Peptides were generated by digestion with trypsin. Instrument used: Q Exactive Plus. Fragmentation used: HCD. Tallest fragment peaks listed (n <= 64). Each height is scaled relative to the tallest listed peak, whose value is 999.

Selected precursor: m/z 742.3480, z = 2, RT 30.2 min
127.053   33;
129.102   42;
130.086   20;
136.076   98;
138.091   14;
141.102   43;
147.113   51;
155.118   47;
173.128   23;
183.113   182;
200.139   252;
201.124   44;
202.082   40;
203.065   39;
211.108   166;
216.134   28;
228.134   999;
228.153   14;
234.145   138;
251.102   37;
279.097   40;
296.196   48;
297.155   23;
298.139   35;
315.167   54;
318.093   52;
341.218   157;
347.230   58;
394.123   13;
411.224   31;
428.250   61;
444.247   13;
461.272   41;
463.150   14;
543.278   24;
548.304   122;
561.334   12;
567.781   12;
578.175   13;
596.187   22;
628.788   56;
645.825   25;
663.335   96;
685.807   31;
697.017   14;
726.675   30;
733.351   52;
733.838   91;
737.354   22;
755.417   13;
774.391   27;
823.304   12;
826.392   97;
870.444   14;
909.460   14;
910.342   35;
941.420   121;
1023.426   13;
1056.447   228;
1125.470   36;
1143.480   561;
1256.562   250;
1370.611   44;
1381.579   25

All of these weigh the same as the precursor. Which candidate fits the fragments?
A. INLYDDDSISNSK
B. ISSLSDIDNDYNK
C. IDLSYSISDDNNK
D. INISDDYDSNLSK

Final answer: D, INISDDYDSNLSK. Matched b and y ions per candidate: 10 for A, 4 for B, 3 for C and 19 for D.

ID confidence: confident
What each peak is: 129.102: y1-H2O; 130.086: y1-NH3; 136.076: immonium Y; 147.113: y1; 173.128: IS-CO internal; 183.113: IS-H2O internal; 200.139: a2; 201.124: IS internal; 202.082: SN internal; 203.065: SD internal; 211.108: b2-NH3; 216.134: y2-H2O; 228.134: b2; 234.145: y2; 251.102: DY-CO internal; 279.097: DY internal; 297.155: NIS-H2O internal; 315.167: NIS internal; 318.093: SDD internal; 341.218: b3; 347.230: y3; 394.123: DDY internal; 411.224: b4-NH3; 428.250: b4; 444.247: y4-NH3; 461.272: y4; 543.278: b5; 548.304: y5; 628.788: y11 2+; 663.335: y6; 685.807: y12 2+; 733.838: precursor-NH3 2+; 826.392: y7; 941.420: y8; 1023.426: b9; 1056.447: y9; 1125.470: y10-H2O; 1143.480: y10; 1256.562: y11; 1370.611: y12